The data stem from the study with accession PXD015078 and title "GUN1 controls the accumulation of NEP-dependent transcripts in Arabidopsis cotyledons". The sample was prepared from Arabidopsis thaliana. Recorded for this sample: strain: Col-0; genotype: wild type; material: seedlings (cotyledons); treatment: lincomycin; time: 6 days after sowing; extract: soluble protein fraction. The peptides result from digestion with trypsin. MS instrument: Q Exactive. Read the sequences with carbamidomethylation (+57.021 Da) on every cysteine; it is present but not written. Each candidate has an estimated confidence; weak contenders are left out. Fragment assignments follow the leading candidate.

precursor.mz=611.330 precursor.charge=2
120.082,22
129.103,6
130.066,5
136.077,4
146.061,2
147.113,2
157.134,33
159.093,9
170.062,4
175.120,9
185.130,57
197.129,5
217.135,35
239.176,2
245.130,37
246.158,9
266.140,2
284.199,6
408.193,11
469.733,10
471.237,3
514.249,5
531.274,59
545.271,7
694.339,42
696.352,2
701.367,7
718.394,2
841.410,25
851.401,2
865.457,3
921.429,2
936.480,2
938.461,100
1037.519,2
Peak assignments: y1 (175.120), y5 (531.274), y5(2+) (266.140), y6 (694.339), y7 (841.410), y8 (938.461), y8(2+) (469.733), y9 (1037.519), b2 (185.130), b3 (284.199), y5-NH3 (514.249), y8-NH3 (921.429), a2 (157.134), VP internal (197.129), PF-CO internal (217.135), PF internal (245.130), PFY internal (408.193), imm F (120.082), imm Y (136.077)
Shortlist:
  ALVPFYPMAGR [99%]
Molecular formula: C58H88N14O13S
Theoretical neutral mass: 1220.6376 Da
Intensity explained: 87%
Residues the ladder does not order: A1-L2, P7-G10